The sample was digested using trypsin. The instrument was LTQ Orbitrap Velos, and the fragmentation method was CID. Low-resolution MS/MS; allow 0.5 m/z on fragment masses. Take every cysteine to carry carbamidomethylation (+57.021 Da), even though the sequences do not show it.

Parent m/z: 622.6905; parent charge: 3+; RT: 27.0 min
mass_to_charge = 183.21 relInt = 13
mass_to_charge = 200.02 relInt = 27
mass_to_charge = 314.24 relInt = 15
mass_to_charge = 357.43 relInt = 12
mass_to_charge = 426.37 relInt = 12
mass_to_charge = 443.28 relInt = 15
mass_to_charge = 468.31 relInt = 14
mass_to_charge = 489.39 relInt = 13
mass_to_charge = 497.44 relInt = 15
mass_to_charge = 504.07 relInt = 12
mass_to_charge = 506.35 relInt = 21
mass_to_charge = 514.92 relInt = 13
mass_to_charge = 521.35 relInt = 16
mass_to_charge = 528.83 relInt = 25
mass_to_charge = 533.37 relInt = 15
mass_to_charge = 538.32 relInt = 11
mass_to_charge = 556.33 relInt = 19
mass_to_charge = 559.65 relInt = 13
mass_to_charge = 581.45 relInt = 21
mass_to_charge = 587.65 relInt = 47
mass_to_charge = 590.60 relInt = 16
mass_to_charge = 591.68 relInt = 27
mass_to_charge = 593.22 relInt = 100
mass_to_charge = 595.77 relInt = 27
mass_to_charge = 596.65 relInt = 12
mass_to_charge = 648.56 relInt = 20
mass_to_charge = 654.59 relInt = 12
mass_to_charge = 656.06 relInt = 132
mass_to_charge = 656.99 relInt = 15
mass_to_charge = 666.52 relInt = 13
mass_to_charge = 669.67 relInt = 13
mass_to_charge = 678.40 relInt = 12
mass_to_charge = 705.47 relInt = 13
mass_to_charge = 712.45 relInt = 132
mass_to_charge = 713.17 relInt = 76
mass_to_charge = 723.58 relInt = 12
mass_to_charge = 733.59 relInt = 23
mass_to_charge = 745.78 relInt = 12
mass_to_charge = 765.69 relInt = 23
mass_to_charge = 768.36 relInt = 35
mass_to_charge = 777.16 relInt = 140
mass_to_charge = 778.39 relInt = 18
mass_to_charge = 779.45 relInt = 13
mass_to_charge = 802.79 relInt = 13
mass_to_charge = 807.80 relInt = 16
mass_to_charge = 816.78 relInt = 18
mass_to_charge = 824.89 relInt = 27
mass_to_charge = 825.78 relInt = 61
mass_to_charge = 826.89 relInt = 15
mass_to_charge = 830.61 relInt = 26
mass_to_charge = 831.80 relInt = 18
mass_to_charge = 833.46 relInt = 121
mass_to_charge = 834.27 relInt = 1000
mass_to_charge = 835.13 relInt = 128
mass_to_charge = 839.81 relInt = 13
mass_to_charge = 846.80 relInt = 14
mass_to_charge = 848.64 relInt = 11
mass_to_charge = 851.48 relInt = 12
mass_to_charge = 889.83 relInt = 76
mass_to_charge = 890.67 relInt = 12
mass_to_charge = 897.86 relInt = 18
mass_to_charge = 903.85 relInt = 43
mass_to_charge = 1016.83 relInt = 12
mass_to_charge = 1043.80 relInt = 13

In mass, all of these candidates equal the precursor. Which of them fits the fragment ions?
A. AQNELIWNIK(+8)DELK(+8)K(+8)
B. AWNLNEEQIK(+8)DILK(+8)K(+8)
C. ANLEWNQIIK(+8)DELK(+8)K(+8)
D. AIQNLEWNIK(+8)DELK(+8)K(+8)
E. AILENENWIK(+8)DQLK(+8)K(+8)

It's A: AQNELIWNIK(+8)DELK(+8)K(+8).

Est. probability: 0.99
Fragment ions: y5 (648.56); y8++ (506.35); y10++ (656.06); y11++ (712.45); y12++ (777.16); y13++ (834.27); b2 (200.02); y14-H2O+++ (593.22)